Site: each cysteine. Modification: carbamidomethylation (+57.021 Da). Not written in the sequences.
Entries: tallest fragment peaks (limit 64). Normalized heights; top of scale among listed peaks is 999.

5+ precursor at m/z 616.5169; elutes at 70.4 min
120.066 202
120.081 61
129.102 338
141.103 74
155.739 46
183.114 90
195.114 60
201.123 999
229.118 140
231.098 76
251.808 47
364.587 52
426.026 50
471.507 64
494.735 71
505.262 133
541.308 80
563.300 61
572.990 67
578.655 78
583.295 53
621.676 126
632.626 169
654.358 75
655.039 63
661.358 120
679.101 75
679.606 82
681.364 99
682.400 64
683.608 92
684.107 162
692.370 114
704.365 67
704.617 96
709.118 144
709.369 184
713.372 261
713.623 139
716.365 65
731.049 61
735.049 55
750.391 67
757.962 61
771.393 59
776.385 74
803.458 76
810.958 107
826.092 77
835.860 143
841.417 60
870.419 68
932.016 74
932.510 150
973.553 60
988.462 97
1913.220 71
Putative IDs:
1) DLNEIRSELKGLHTVKQEPDDGVKQET | 0.60
Peaks accounted for: y1 120.066 | y4 505.262 | y6 661.358 | y7 776.385 | y9 988.462 | y9++ 494.735 | b2 229.118 | y2-H2O 231.098 | a2 201.123

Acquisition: Organism(s): Trichoplusia ni. Sample conditions: strain: High Five cells; material: purified recombinant human UBR4/KCMF1/CALM1 complex with copurified insect proteins; extract: HisTrap affinity and size-exclusion purification. Cleaved with Asp-N. How were the spectra acquired? On Orbitrap Exploris 480, using HCD.